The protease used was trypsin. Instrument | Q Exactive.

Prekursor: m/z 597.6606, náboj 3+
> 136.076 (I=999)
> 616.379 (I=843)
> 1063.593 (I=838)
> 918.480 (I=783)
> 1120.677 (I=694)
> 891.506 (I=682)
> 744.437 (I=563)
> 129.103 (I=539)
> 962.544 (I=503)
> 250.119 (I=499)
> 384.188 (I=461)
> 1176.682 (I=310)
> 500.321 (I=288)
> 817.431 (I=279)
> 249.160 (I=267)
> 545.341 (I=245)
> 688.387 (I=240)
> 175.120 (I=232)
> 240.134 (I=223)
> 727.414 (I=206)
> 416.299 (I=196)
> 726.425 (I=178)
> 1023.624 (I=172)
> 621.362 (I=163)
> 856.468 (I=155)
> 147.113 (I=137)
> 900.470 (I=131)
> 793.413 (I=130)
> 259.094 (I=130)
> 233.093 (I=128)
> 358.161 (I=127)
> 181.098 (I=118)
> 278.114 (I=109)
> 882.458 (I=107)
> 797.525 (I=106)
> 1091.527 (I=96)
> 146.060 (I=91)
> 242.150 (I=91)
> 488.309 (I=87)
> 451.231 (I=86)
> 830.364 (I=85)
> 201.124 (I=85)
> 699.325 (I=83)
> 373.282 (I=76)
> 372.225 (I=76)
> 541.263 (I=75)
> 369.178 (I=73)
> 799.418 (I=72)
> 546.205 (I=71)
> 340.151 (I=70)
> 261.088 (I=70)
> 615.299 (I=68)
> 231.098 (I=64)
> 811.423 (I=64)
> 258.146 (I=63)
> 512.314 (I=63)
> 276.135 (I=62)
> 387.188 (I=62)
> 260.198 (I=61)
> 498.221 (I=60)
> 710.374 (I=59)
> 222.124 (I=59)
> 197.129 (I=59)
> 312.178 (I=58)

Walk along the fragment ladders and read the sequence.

The precursor's neutral mass is 1789.960 Da, given m/z 597.6606 and charge 3+.

y-ion ladder, read starting at the C-terminus, from H2O plus a proton (19.018):
y1 175.120: +156.102 = R
y3 416.299: +241.179 = possibly K + L/I (order not shown)
y4 545.341: +129.042 = E
y5 616.379: +71.038 = A
y6 744.437: +128.058 = Q
y7 891.506: +147.069 = F
y8 962.544: +71.038 = A
y9 1063.593: +101.049 = T
y10 1176.682: +113.089 = L/I
From the final y ion to the full peptide (MH+): 614.29 = an open gap

b ions, from the N-terminus, starting at a proton (1.007):
b2 258.146: +257.139 = possibly E + K, or R + T (order not shown)
b3 387.188: +129.042 = E
b5 615.299: +228.111 = possibly D + L/I, or E + V, or M + P (order not shown)
b ion 900.470: +285.171 = an open gap

That gives <257.139>E<228.111>LTAFQAE<241.179>R; these steps do not settle the rest. Mass does not tell L from I, so L stands for either.

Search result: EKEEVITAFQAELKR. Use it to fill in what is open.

The gap of 257.139 is EK, calculated 257.138.
The gap of 228.111 is EV, calculated 228.111.
The gap of 241.179 is LK, calculated 241.179.
The whole peptide comes to 1789.957 Da, against 1789.960 measured.

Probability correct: 0.99
Peak annotations:
- 616.38: y5
- 1063.59: y9
- 891.51: y7
- 744.44: y6
- 962.54: y8
- 1176.68: y10
- 545.34: y4
- 175.12: y1
- 240.13: b2-H2O
- 727.41: y6-NH3
- 416.30: y3
- 726.43: y6-H2O
- 900.47: b8
- 259.09: int EE
- 358.16: int EEV
- 882.46: b8-H2O
- 369.18: b3-H2O
- 340.15: int EEV-H2O
- 615.30: b5
- 231.10: int EE-CO
- 811.42: b7-H2O
- 258.15: b2
- 276.14: int FQ
- 387.19: b3
- 498.22: b4-H2O
- 710.37: b6-H2O
Apparently also in the isolation window: NYTEAEDLLK, charge 2, m/z 598.30; its peaks: y1 147.11, y2 260.20, b2 278.11, y3 373.28, y4 488.31, y6 688.39, y7 817.43, y8 918.48